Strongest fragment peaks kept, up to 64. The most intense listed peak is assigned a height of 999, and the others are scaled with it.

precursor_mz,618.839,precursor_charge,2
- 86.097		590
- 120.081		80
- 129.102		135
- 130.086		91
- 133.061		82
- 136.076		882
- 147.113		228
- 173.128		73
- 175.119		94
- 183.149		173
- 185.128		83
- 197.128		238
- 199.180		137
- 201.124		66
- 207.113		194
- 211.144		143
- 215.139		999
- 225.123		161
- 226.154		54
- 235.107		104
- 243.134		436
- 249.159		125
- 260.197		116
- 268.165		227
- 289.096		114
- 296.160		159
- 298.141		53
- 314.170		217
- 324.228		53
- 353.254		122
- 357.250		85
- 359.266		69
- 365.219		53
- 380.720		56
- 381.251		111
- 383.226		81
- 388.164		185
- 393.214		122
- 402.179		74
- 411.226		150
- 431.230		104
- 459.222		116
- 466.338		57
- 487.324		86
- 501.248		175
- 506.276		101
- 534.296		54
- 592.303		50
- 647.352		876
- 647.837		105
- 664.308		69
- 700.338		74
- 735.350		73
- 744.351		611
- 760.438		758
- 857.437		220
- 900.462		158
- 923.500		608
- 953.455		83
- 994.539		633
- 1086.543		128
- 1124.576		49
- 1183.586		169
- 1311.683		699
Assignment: ELAYIC(cam)QVIK (99%)
Monoisotopic mass: 1235.6584 Da
Bonds covered: 8 of 9
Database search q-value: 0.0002
Neutral mass: 1235.663 Da
Residues whose order the peaks leave open: E1-L2
Annotated peaks: 147.11 y1, 260.20 y2, 359.27 y3, 487.32 y4, 647.35 y5, 760.44 y6, 380.72 y6^2+, 923.50 y7, 994.54 y8, 243.13 b2, 314.17 b3, 129.10 y1-18, 130.09 y1-17, 225.12 b2-18, 296.16 b3-18, 459.22 b4-18, 215.14 a2, 185.13 internal LA, 207.11 internal AY-28, 235.11 internal AY, 289.10 internal C(cam)Q, 388.16 internal C(cam)QV, 402.18 internal IC(cam)Q, 501.25 internal IC(cam)QV, 86.10 immonium L/I, 136.08 immonium Y

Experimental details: The biological source of the sample is Arabidopsis thaliana. Roots labeled with 150 µM biotin for 1 h; streptavidin bead enrichment of biotinylated proteins, SDS-PAGE in-gel trypsin digest, C18 StageTip cleanup; nanoLC-MS/MS on Q Exactive HF, DDA top10 HCD. Proteolytic enzyme: trypsin. Note that the instrument was Q Exactive HF. Fragment m/z values are singly charged equivalents where a charge could be assigned, and as recorded otherwise.